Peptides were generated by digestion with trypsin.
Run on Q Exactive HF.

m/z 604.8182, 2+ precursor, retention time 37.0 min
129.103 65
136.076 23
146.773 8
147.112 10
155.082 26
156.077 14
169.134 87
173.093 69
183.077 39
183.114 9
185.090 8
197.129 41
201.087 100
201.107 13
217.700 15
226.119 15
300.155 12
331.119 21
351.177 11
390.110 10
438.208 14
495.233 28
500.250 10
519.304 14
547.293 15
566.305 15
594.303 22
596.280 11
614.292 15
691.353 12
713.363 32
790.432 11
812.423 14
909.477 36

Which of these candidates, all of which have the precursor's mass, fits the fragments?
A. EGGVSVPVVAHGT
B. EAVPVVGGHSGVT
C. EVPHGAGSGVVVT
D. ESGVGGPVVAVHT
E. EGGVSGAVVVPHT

Answer: B
How many b and y ions does each candidate match? 0 for A, 7 for B, 0 for C, 0 for D and 0 for E.

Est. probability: 99%
What each peak is: 201.087 (b2), 173.093 (a2), 183.077 (b2-H2O), 909.477 (y10), 713.363 (y8), 614.292 (y7), 812.423 (y9), 300.155 (b3), 596.280 (y7-H2O), 351.177 (int. VGGH), 500.250 (y5)